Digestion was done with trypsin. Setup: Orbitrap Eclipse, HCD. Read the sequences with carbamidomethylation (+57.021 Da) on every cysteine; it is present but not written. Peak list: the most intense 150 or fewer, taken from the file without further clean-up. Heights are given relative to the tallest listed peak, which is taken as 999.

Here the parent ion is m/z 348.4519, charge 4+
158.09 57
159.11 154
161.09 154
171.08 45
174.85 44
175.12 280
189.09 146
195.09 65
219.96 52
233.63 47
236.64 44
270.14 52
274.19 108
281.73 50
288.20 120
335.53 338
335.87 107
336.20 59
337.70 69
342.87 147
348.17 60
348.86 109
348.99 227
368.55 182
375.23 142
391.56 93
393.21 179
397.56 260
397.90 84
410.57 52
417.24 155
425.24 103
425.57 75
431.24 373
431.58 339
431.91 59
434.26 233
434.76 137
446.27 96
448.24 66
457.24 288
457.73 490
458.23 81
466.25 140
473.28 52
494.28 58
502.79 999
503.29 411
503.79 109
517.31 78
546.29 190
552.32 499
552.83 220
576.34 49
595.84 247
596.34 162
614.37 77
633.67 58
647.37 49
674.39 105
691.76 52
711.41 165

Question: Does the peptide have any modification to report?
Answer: None.

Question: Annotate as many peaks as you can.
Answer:
175.12  y1+
274.19  y2+
375.23  y3+
446.27  y4+
517.31  y5+
614.37  y6+
711.41  y7+
434.26  y8++
502.79  y9++
335.53  y9+++
552.32  y10++
368.55  y10+++
595.84  y11++
397.56  y11+++
431.24  y12+++
158.09  y1-NH3+
494.28  y9-NH3++
270.14  b3-H2O+
161.09  int. TS-CO
171.08  int. TS-H2O
189.09  int. TS
335.87  y9+++ 13C
336.20  y9+++ 13C2
397.90  y11+++ 13C
431.58  y12+++ 13C
431.91  y12+++ 13C2
434.76  y8++ 13C
503.29  y9++ 13C
503.79  y9++ 13C2
552.83  y10++ 13C
596.34  y11++ 13C

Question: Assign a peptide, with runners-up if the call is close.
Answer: VTSVHRPPAATVR
How sure: 99%

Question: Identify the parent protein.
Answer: DNA polymerase delta subunit 3 (H671_3g8896, A0A061IHA4), residues 454 to 466 (not unique: other genes encoding it, 1).